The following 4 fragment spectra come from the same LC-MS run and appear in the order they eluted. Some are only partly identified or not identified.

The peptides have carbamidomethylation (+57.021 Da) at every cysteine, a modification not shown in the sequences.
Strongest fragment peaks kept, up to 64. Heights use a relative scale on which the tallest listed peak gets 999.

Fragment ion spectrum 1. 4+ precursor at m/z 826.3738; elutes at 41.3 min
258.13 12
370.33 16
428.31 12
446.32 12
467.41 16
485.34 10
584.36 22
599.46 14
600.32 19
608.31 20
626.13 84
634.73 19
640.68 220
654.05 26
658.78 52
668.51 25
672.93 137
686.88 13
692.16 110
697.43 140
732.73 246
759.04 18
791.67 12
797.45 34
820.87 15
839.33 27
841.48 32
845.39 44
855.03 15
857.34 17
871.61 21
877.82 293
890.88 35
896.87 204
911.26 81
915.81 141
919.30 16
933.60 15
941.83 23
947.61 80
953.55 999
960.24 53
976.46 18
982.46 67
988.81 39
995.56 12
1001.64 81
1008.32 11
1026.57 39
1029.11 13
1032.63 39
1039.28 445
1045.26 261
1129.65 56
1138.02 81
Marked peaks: {"y13²⁺": 626.13, "y20³⁺": 640.68, "y22³⁺": 697.43, "y27³⁺": 845.39, "y28³⁺": 877.82, "y29³⁺": 896.87, "y19²⁺": 911.26, "y30³⁺": 915.81, "b22-H2O²⁺ or y31³⁺": 953.55, "y20²⁺": 960.24, "y32³⁺": 982.46, "y21²⁺": 988.81, "y34³⁺": 1039.28, "y22²⁺": 1045.26, "y24²⁺": 1138.02}
Top candidate: GMP[Oxidation]GSP[Oxidation]GGPGSDGKP[Oxidation]GPP[Oxidation]GSQGESGRPGP[Oxidation]P[Oxidation]GPSGPR (0.15) or GM[Oxidation]PGSP[Oxidation]GGPGSDGKP[Oxidation]GPP[Oxidation]GSQGESGRP[Oxidation]GPP[Oxidation]GPSGPR (0.15)
Observed mass: 3301.466 Da

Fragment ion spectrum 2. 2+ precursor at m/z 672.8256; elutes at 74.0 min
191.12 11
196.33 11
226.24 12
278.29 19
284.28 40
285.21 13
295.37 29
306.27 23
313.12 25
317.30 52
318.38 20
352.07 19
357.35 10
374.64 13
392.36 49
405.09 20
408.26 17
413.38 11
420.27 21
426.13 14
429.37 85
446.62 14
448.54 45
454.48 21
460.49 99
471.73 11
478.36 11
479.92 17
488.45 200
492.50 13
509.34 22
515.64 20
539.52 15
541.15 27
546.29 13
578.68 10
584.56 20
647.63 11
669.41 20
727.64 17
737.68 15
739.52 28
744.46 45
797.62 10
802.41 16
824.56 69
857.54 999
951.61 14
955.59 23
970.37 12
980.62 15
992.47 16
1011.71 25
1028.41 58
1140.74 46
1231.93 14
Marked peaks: {"y3": 317.30, "y9-H2O²⁺": 420.27, "y9²⁺ or y4-NH3": 429.37, "a5": 460.49, "b5": 488.45, "y7-H2O": 669.41, "y8": 744.46, "b9-H2O": 824.56, "y9": 857.54, "b11": 1028.41, "y12": 1140.74}
Top candidate: GFP[Oxidation]GLP[Oxidation]GPSGEP[Oxidation]GK (0.75)
Observed mass: 1343.637 Da

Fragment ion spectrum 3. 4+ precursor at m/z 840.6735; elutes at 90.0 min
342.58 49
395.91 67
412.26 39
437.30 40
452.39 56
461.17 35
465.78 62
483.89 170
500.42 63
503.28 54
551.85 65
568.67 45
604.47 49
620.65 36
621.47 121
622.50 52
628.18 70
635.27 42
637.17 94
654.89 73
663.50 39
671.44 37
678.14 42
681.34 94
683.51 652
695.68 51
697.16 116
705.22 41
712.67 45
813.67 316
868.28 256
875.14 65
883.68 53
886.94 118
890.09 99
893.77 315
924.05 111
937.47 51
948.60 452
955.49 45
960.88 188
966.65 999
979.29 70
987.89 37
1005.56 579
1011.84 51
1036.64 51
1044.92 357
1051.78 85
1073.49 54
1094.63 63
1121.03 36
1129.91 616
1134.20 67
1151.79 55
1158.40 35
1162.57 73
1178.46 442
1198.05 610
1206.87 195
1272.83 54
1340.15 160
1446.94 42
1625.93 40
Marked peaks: {"y10²⁺": 483.89, "b11²⁺": 503.28, "b12²⁺": 551.85, "b14²⁺": 637.17, "b7-H2O": 663.50, "b7": 681.34, "y7": 683.51, "y23³⁺": 697.16, "b18²⁺": 813.67, "y19²⁺": 868.28, "y21²⁺": 960.88, "y10": 966.65, "b11": 1005.56, "y23²⁺": 1044.92, "y12": 1094.63, "y25²⁺": 1129.91, "y13": 1151.79, "y26²⁺": 1178.46, "b27²⁺": 1198.05, "y27²⁺": 1206.87, "b14": 1272.83, "y30²⁺": 1340.15, "b18": 1625.93}
Top candidate: DGPRGPTGPIGPP[Oxidation]GPAGQPGDKGEGGAP[Oxidation]GLP[Oxidation]GIAGPR (0.65)
Observed mass: 3358.665 Da

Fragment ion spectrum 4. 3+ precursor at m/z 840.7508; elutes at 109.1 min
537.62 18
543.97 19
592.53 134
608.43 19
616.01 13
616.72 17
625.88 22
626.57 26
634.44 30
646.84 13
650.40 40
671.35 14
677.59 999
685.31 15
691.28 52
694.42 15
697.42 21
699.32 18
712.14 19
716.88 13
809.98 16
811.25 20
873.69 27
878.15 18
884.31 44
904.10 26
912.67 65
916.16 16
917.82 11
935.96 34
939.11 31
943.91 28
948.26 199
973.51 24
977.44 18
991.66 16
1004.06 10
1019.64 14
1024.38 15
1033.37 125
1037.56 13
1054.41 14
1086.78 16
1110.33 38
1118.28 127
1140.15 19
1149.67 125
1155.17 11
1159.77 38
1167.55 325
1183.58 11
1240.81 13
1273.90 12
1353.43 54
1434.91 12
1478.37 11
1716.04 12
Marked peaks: {"y12²⁺": 592.53, "b7": 626.57, "y6": 634.44, "y14²⁺": 677.59, "y7": 691.28, "b8": 697.42, "y18²⁺": 884.31, "y19²⁺": 912.67, "y20-H2O²⁺": 939.11, "b21²⁺": 943.91, "y20²⁺": 948.26, "y10": 973.51, "y22²⁺": 1033.37, "y24²⁺": 1118.28, "b13-H2O": 1149.67, "b13": 1167.55, "y14": 1353.43}
Top candidate: GDIGIGIAGENGLP[Oxidation]GPP[Oxidation]GPQGPP[Oxidation]GYGK (0.70)
Observed mass: 2519.231 Da

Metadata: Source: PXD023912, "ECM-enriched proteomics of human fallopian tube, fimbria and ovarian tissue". Biological source: Homo sapiens. The sample: material: ovary; clinical group: healthy; extract: ECM-enriched fraction. Proteolysis was carried out with trypsin. Recorded on Q Exactive. Fragments were measured at unit resolution, so match them within 0.5 m/z.